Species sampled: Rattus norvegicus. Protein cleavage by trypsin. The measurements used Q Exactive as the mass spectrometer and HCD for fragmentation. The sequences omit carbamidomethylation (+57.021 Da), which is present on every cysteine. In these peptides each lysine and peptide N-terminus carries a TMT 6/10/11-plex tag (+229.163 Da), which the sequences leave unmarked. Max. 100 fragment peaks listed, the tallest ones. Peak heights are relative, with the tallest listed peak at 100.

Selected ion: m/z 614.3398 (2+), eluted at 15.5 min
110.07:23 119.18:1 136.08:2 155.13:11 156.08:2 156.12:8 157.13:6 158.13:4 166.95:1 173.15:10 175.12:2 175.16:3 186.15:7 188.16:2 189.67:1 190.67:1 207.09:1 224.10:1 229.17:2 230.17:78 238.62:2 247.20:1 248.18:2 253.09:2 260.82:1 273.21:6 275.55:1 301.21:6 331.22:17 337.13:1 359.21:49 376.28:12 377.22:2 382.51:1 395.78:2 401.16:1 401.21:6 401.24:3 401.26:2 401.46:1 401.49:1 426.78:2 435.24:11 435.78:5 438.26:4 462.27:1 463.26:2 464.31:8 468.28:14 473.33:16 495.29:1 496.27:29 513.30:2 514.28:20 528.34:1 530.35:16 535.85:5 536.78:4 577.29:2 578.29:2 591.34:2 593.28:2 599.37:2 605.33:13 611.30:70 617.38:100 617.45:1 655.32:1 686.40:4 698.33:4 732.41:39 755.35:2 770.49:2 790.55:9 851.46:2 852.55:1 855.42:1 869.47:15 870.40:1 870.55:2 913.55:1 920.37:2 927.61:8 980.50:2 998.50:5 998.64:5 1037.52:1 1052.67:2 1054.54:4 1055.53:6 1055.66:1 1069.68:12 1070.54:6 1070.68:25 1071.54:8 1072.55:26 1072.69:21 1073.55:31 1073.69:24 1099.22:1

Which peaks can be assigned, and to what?
376.28 [y1]; 473.33 [y2]; 530.35 [y3]; 617.38 [y4]; 732.41 [y5]; 869.47 [y6]; 435.24 [y6^2]; 359.21 [b1]; 496.27 [b2]; 611.30 [b3]; 698.33 [b4]; 755.35 [b5]; 599.37 [y4-H2O]; 851.46 [y6-H2O]; 593.28 [b3-H2O]; 331.22 [a1]; 468.28 [a2]; 605.33 [precursor-H2O^2]; 253.09 [internal HN(+0.98)]; 110.07 [Imm-H]; 230.17 [tag ion]

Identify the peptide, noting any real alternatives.
EHN(+0.98)SGPK
Confidence in the match: 0.99